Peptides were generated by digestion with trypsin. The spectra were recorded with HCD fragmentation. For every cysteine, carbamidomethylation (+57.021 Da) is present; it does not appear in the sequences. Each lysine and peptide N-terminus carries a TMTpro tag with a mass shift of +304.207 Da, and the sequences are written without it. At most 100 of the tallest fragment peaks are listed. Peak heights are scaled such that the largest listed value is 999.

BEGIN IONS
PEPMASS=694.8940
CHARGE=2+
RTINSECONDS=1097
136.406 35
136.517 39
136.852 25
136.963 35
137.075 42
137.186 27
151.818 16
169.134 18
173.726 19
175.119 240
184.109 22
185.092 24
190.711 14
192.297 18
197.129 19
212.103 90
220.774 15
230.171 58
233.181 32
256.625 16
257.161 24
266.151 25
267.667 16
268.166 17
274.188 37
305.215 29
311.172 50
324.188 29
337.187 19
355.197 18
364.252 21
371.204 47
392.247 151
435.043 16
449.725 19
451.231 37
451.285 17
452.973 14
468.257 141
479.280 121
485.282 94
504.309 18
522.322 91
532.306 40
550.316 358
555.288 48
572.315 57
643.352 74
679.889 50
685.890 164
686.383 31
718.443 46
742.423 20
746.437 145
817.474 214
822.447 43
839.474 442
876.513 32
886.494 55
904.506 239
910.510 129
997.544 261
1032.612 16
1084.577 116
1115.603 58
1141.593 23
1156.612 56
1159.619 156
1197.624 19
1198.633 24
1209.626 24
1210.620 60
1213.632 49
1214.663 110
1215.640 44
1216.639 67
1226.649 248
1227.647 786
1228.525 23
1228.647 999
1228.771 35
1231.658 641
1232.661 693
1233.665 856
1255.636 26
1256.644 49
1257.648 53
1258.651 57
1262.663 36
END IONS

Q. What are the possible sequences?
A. SSAPVASPNVR (0.99)

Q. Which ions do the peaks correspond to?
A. 175.119 y1, 274.188 y2, 485.282 y4, 572.315 y5, 643.352 y6, 742.423 y7, 839.474 y8, 910.510 y9, 997.544 y10, 392.247 b1, 479.280 b2, 550.316 b3, 746.437 b5, 817.474 b6, 904.506 b7, 1115.603 b9, 1214.663 b10, 257.161 y2-17, 371.204 y3-17, 468.257 y4-17, 555.288 y5-17, 822.447 y8-17, 532.306 b3-18, 886.494 b7-18, 364.252 a1, 451.285 a2, 522.322 a3, 718.443 a5, 876.513 a7, 685.890 parent-18(2+), 686.383 parent-17(2+), 268.166 int. APV, 311.172 int. PNV, 355.197 int. SAPV, 305.215 intact tag

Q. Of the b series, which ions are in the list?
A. b1, b2, b3, b5, b6, b7, b9 and b10.